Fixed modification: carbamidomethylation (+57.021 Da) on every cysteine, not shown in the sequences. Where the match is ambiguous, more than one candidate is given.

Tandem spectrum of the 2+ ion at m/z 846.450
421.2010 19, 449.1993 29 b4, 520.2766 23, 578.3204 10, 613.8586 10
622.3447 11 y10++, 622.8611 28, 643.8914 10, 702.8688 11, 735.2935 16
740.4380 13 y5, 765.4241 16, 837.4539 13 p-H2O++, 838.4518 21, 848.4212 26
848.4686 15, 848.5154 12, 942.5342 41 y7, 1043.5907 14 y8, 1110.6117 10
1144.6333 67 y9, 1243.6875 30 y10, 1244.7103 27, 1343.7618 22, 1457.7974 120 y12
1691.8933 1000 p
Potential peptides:
1. YADVVTTTTHK(hib)TLR: doubtful, 35%

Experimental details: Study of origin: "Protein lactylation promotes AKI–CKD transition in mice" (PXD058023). The sample was taken from Mus musculus. Sample details: material: kidney. Proteins were digested with trypsin. MS/MS acquired on timsTOF Pro. The peak lists were processed by MaxQuant, which moves fragments of known charge to their 1+ m/z.